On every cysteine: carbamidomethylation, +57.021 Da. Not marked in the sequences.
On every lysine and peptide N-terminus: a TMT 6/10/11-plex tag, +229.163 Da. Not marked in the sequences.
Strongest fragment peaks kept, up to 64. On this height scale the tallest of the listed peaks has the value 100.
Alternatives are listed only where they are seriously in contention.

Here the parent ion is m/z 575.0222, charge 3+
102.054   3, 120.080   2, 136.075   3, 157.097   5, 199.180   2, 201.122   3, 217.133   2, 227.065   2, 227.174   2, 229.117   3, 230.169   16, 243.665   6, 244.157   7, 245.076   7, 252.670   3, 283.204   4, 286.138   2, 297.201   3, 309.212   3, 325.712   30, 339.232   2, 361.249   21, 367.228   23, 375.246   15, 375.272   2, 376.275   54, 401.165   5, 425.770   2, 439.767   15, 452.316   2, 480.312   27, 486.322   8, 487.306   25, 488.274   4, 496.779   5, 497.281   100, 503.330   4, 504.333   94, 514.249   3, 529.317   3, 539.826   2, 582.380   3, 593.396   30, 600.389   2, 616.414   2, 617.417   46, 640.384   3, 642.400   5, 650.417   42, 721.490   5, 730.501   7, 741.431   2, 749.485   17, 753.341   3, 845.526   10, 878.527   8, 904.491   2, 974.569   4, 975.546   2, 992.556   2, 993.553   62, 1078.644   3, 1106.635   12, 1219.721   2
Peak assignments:
m/z 376.275: y1 +K
m/z 504.333: y2 +Q
m/z 252.670: y2^2
m/z 617.417: y3 +L
m/z 309.212: y3^2
m/z 730.501: y4 +L
m/z 845.526: y5 +D
m/z 974.569: y6 +E
m/z 367.228: b1 +H
m/z 480.312: b2 +L
m/z 593.396: b3 +L
m/z 297.201: b3^2
m/z 650.417: b4 +G
m/z 325.712: b4^2
m/z 749.485: b5 +V
m/z 375.246: b5^2
m/z 878.527: b6 +E
m/z 439.767: b6^2
m/z 993.553: b7 +D
m/z 497.281: b7^2
m/z 1106.635: b8 +L
m/z 1219.721: b9 +L
m/z 486.322: y2-H2O
m/z 487.306: y2-NH3
m/z 244.157: y2-NH3^2
m/z 600.389: y3-NH3
m/z 975.546: b7-H2O
m/z 488.274: b7-H2O^2
m/z 339.232: a1
m/z 452.316: a2
m/z 721.490: a5
m/z 1078.644: a8
m/z 157.097: int. GV
m/z 199.180: int. LL-CO
m/z 201.122: int. VE-CO
m/z 227.065: int. ED-H2O
m/z 227.174: int. LL
m/z 229.117: int. VE
m/z 245.076: int. ED
m/z 286.138: int. GVE
m/z 401.165: int. GVED
m/z 102.054: imm E
m/z 230.169: tag ion
Candidate: HLLGVEDLLQK - almost certain
Formula: C73[13C]8H137N17[15N]2O21
Calculated monoisotopic mass: 1722.0446 Da
Mass error: +0.1 ppm
Matched intensity: 90%
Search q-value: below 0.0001
Precursor neutral mass: 1722.045 Da
Order not fixed by the main ion series: none

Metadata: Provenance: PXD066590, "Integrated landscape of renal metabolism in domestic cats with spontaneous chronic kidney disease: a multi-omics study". This one is from Felis catus. Recorded for this sample: material: kidney cortex. enzyme=trypsin. Acquired on Orbitrap Fusion Lumos.